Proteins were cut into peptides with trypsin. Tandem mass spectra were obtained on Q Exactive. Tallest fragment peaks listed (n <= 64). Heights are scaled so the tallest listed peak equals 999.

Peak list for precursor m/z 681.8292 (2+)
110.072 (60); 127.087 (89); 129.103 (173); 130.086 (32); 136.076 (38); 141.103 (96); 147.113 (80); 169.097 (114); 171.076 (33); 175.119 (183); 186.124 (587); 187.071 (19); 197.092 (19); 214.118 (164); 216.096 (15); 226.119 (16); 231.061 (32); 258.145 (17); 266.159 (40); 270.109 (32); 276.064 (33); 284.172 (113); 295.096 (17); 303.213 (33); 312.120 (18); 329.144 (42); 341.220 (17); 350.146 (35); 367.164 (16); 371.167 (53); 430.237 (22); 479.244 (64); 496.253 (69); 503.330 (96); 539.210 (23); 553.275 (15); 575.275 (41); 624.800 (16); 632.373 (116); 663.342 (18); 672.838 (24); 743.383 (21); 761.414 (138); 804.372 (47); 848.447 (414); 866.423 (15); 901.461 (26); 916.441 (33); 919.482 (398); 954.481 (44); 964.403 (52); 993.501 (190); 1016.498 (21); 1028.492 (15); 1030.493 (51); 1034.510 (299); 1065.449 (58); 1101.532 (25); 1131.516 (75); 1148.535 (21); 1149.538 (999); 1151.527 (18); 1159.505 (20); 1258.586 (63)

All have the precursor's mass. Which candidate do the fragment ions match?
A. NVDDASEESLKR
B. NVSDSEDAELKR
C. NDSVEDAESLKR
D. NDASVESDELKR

(A)

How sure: very high
Ions assigned:
175.12	y1 +R
303.21	y2 +K
503.33	y4 +SL
632.37	y5 +E
761.41	y6 +E
848.45	y7 +S
919.48	y8 +A
1034.51	y9 +D
1149.54	y10 +D
575.28	y10++
624.80	y11++ +V
214.12	b2 +NV
329.14	b3 +D
1016.50	y9-H2O
1131.52	y10-H2O
197.09	b2-NH3
312.12	b3-NH3
186.12	a2
187.07	int DA
231.06	int DD